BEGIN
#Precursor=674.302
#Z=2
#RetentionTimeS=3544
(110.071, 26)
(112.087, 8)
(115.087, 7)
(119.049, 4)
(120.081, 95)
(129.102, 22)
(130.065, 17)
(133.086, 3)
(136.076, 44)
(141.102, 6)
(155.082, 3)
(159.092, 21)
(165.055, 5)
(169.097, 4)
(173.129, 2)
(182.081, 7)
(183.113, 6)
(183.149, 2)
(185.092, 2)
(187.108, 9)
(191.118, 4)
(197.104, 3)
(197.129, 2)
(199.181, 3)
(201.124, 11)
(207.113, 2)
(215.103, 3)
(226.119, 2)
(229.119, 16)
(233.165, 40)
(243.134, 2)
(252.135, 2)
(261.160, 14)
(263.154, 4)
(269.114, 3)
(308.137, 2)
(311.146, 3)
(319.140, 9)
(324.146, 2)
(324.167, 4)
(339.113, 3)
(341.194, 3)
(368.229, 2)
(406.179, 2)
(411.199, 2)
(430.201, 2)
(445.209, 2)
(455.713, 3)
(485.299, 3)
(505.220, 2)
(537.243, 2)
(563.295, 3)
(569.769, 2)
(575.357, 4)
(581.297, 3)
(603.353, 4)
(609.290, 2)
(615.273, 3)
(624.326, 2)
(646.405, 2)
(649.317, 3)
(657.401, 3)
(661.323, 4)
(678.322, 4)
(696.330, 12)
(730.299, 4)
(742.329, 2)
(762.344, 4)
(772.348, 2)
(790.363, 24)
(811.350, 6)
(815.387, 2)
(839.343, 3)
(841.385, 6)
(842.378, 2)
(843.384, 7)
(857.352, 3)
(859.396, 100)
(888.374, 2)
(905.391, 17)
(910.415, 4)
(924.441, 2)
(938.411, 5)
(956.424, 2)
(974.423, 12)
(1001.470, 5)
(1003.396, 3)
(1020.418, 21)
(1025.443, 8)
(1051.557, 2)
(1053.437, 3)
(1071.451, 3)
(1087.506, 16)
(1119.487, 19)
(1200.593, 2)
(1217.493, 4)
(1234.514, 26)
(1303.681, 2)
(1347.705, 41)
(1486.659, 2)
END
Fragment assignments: imm. Y at 136.08 | y9 at 1234.51 | imm. H at 110.07 | y5 at 790.36 | imm. W at 159.09 | y7 at 1020.42 | y8 at 1119.49 | y6 at 905.39 | b2 at 229.12 | a2 at 201.12 | y2 at 319.14 | imm. R-NH3 at 112.09 | y1 at 182.08 | b7 at 843.38 | y9-NH3 at 1217.49 | y4 at 661.32 | y7-NH3 at 1003.40 | y5-H2O at 772.35 | internal-ERWH at 609.29 | y3 at 505.22 | a7 at 815.39
ID: IDVDDERWHY, 0.99
Mods: none | Calculated monoisotopic mass: 1346.5891 Da | Bonds covered: 9 of 9 | Source protein: Histone acetyltransferase type B catalytic subunit (HAT1, O14929) | Location: 192-201 | Taxon: Homo sapiens | Precursor neutral mass: 1346.589 Da

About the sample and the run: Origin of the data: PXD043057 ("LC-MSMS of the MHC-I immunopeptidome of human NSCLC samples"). The sample under study is from Homo sapiens. Sample details: material: lung tumor tissue; clinical group: non-small cell lung carcinoma; extract: MHC class I immunoprecipitation (W6/32), eluted peptides. Protease digestion: not performed. Note that the instrument was orbitrap.